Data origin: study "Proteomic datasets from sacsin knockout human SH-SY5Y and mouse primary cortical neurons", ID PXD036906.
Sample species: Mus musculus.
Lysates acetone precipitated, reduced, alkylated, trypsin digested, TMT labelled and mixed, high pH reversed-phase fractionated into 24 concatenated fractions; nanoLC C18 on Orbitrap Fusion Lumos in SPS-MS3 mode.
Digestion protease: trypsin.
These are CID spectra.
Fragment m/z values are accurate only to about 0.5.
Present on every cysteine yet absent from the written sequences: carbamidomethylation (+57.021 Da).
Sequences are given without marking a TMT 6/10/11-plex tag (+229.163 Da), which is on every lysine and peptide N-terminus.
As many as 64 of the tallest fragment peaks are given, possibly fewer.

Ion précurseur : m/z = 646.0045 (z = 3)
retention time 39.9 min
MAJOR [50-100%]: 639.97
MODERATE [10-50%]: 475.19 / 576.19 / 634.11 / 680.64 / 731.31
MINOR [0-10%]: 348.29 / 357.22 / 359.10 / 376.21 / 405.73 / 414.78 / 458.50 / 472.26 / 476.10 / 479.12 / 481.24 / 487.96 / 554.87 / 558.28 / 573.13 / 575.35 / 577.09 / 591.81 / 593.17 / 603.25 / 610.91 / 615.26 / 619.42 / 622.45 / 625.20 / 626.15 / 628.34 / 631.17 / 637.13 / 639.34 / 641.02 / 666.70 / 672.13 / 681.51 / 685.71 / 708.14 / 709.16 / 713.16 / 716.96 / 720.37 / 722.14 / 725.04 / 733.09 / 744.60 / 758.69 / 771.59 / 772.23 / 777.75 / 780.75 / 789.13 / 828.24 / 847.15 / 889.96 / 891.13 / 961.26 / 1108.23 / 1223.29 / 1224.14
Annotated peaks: 376.21 (y1 +K), 475.19 (y2 +V), 576.19 (y3 +T), 713.16 (y4 +H), 828.24 (y5 +D), 789.13 (y11 2+), 847.15 (b5), 961.26 (b6 +N), 481.24 (b6 2+), 1223.29 (b8 +FD), 680.64 (b9 2+ +H), 731.31 (b10 2+ +T), 558.28 (y3-H2O), 639.97 (p-H2O 3+), 476.10 (y2 isotope), 577.09 (y3 isotope), 1224.14 (b8 isotope)
Ranking:
1. EITCNNFDHTVK (very high)
Chemical formula: C78[13C]8H136N20[15N]2O26S
Theoretical neutral mass: 1934.9926 Da
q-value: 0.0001
From protein: Structural maintenance of chromosomes flexible hinge domain-containing protein 1 (Smchd1, Q6P5D8)
Protein's organism: Mus musculus
Precursor neutral mass: 1934.992 Da
Residues the ladder does not order: I2-N5